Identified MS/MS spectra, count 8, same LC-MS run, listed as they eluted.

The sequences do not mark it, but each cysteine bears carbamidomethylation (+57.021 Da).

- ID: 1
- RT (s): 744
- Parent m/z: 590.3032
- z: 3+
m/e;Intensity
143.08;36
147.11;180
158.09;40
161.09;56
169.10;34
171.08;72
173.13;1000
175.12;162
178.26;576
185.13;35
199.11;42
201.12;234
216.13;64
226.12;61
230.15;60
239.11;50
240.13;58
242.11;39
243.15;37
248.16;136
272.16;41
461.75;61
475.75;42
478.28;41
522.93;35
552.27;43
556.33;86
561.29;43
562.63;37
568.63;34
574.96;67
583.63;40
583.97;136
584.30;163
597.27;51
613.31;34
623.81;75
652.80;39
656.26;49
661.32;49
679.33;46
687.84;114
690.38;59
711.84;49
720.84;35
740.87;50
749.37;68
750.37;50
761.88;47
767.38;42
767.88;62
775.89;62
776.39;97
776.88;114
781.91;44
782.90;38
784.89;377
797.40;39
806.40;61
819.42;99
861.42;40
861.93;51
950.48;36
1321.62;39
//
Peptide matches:
1) SLAEQRQHEEANKTK: 0.90
Precursor neutral mass: 1767.888 Da
Fragment matches: y(1) 147.11; y(2) 248.16; y(6) 690.38; y(7) 819.42; y(12)++ 749.37; y(13)++ 784.89; b(2) 201.12; b(3) 272.16; b(8) 950.48; b(8)++ 475.75; y(2)-H2O 230.15; y(12)-NH3++ 740.87; y(13)-H2O++ 775.89; y(13)-NH3++ 776.39; a(2) 173.13; prec-H2O+++ 584.30; LA internal 185.13; NK internal 243.15; y(13)-NH3++ iso1 776.88

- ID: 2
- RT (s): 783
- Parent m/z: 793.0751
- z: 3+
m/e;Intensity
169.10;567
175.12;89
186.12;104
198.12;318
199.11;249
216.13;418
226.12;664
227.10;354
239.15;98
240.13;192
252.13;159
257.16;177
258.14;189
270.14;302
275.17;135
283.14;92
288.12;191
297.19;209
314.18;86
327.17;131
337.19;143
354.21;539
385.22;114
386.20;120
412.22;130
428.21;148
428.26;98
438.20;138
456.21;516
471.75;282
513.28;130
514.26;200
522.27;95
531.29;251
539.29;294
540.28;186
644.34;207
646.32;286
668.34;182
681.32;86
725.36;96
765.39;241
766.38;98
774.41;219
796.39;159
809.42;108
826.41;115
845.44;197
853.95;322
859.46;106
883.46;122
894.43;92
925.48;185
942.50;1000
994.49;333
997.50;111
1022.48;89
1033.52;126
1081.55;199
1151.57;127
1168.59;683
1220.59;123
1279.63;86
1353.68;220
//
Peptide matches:
1) SKPATGEPQKGQPEPAKDQQQK: 0.99
Precursor neutral mass: 2376.203 Da
Fragment matches: y(2) 275.17; y(4) 531.29; y(5) 646.32; y(6) 774.41; y(8) 942.50; y(8)++ 471.75; y(10) 1168.59; y(12) 1353.68; y(15)++ 853.95; y(18)++ 997.50; b(2) 216.13; y(2)-H2O 257.16; y(2)-NH3 258.14; y(3)-H2O 385.22; y(3)-NH3 386.20; y(4)-H2O 513.28; y(4)-NH3 514.26; y(8)-NH3 925.48; y(10)-NH3 1151.57; y(11)-NH3 1279.63; y(12)-H2O++ 668.34; b(2)-H2O 198.12; b(2)-NH3 199.11; b(7)-H2O++ 327.17; PA internal 169.10; KG internal 186.12; PQ internal 226.12; EP internal 227.10; PAT-H2O internal 252.13; PAT internal 270.14; GQP internal 283.14; TGE internal 288.12; KPA internal 297.19; QKG internal 314.18; PQK internal 354.21; PAKD internal 412.22; PATGE internal 456.21; PQKGQ internal 539.29; PAKDQ internal 540.28

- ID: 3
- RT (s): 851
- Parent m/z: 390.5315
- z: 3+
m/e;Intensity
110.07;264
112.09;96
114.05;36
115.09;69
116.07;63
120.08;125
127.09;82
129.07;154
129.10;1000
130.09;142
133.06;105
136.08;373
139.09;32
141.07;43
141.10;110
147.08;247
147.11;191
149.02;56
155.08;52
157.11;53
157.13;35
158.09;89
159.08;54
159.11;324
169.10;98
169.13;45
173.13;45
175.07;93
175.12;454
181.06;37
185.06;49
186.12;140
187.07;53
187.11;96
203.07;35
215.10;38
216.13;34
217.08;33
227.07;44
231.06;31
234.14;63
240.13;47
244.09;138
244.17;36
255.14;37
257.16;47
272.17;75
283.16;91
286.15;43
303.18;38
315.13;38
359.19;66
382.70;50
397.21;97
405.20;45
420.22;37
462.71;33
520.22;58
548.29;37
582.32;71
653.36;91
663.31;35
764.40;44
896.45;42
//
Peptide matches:
1) SSVDQAGKYSK: 0.99
Precursor neutral mass: 1168.573 Da
Fragment matches: y(1) 147.11; y(2) 234.14; y(3) 397.21; y(5) 582.32; y(6) 653.36; y(8) 896.45; b(2) 175.07; y(1)-H2O 129.10; y(1)-NH3 130.09; y(2)-H2O 216.13; y(7)-NH3 764.40; y(7)-NH3++ 382.70; a(2) 147.08; AGK internal 257.16; DQA internal 315.13; AGKY internal 420.22; immonium Y 136.08

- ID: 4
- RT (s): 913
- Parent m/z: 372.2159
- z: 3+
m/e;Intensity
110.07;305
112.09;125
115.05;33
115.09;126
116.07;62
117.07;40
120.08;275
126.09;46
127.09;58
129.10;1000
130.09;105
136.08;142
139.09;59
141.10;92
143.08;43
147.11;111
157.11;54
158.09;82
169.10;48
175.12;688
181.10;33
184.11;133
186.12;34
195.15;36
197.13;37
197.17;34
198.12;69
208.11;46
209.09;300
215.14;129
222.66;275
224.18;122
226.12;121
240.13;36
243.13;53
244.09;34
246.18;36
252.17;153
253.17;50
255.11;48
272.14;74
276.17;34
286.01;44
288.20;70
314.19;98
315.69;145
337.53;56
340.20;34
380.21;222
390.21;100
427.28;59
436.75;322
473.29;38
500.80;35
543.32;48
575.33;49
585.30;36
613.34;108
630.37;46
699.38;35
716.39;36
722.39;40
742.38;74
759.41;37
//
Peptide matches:
1) NKLEGEIRR: 0.99
Precursor neutral mass: 1113.626 Da
Fragment matches: y(1) 175.12; y(3)++ 222.66; y(5) 630.37; y(5)++ 315.69; y(6) 759.41; y(6)++ 380.21; y(7)++ 436.75; y(8)++ 500.80; y(1)-H2O 157.11; y(1)-NH3 158.09; y(2)-NH3 314.19; y(3)-NH3 427.28; y(5)-NH3 613.34; y(6)-NH3 742.38; b(2)-NH3 226.12; immonium R-NH3 112.09

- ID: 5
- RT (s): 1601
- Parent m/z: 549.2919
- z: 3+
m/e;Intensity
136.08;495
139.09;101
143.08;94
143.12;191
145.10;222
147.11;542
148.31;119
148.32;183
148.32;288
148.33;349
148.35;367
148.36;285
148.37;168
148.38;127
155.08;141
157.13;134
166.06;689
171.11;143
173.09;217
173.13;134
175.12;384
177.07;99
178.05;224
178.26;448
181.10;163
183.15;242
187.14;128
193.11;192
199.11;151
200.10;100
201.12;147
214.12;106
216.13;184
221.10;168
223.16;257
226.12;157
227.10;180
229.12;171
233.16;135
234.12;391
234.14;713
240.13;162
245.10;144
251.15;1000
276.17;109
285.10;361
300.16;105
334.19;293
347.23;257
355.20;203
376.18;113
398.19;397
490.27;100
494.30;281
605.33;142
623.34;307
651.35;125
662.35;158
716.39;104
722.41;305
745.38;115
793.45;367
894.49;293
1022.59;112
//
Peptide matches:
1) IHM(ox)PEKTAVEFLSK: 0.99
Precursor neutral mass: 1644.854 Da
Fragment matches: y(1) 147.11; y(2) 234.14; y(3) 347.23; y(4) 494.30; y(5) 623.34; y(6) 722.41; y(7) 793.45; y(8) 894.49; y(9) 1022.59; b(2) 251.15; b(3) 398.19; y(2)-H2O 216.13; y(5)-H2O 605.33; b(3)-CH4SO 334.19; a(2) 223.16; AVE internal 300.16; PEK internal 355.20; VEF internal 376.18

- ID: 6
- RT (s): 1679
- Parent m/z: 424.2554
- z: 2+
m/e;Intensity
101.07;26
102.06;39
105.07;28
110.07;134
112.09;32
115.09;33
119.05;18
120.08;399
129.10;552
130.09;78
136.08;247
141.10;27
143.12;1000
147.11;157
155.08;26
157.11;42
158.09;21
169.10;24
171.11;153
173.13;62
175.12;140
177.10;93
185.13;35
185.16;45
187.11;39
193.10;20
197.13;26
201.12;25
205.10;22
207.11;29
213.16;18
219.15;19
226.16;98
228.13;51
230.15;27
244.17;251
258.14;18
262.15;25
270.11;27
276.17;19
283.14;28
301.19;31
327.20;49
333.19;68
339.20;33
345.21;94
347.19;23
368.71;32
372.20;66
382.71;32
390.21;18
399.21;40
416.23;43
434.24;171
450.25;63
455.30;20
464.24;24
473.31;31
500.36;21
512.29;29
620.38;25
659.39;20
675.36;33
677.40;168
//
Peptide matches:
1) KTGFIGPK: 0.95
Precursor neutral mass: 846.496 Da
Fragment matches: y(1) 147.11; y(2) 244.17; y(3) 301.19; b(2) 230.15; b(4) 434.24; y(1)-H2O 129.10; y(1)-NH3 130.09; y(2)-H2O 226.16; b(4)-H2O 416.23; immonium F 120.08

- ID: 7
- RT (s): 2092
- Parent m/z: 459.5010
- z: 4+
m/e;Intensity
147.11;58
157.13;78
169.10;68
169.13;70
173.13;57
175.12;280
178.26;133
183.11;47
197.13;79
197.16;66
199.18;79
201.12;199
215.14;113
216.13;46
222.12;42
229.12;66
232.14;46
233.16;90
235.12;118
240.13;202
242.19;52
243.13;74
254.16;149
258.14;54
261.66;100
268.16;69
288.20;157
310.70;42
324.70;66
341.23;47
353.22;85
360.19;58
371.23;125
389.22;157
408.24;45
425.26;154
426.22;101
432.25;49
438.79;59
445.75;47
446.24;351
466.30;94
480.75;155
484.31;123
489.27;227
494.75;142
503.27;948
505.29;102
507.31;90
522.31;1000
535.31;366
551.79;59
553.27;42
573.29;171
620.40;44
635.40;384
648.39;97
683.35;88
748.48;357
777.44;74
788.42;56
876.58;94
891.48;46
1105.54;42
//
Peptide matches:
1) IDLKFIDTTSKFGHGR: 0.90
Precursor neutral mass: 1833.975 Da
Fragment matches: y(1) 175.12; y(2) 232.14; y(4) 426.22; y(5) 573.29; y(7) 788.42; y(10) 1105.54; y(10)++ 553.27; y(12)++ 683.35; b(2) 229.12; a(2) 201.12
Looks chimeric with: AIRGHLENNPALEKLLPHIR [z=5] - y(2) 288.20; b(3) 341.23; y(3) 425.26; y(4) 522.31; b(5) 535.31; y(5) 635.40; b(6) 648.39; y(6) 748.48; b(7) 777.44; y(7) 876.58; b(8) 891.48

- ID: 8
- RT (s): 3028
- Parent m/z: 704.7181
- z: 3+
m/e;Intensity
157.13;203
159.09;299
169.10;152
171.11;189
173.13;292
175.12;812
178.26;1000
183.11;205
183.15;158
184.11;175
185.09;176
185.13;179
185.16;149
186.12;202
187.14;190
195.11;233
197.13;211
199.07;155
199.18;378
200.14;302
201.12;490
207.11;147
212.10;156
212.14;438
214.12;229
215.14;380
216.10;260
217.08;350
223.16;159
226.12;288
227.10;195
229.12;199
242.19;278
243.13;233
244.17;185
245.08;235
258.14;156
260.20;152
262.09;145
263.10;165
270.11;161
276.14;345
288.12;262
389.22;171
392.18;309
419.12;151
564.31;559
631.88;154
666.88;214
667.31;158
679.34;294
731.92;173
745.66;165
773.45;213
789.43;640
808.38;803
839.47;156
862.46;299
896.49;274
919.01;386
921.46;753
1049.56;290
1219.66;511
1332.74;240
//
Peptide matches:
1) M(ox)KLDYILGLKIEDFLER: 0.99
Precursor neutral mass: 2111.132 Da
Fragment matches: y(1) 175.12; y(4) 564.31; y(5) 679.34; y(6) 808.38; y(7) 921.46; y(8) 1049.56; y(10) 1219.66; y(11) 1332.74; y(11)++ 666.88; y(14)++ 862.46; y(15)++ 919.01; b(2) 276.14; b(3) 389.22; b(3)++ 195.11; b(5) 667.31; b(2)-CH4SO 212.14; b(15)-NH3++ 896.49; LDY internal 392.18

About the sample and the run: Derived from Homo sapiens. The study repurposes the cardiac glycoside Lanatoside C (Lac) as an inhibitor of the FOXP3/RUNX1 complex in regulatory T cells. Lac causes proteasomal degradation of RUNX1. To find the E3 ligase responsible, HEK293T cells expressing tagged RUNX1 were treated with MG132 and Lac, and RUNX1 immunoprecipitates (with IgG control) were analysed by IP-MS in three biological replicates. Recorded for this sample: strain: HEK293T expressing RUNX1-Clu-Myc; genotype: overexpression of RUNX1-Clu-Myc; treatment: MG132 then Lanatoside C; dose: MG132 5 µM; time: MG132 1 h, then Lanatoside C 6 h. Cleaved with trypsin. Acquisition: HCD on Orbitrap Fusion Lumos.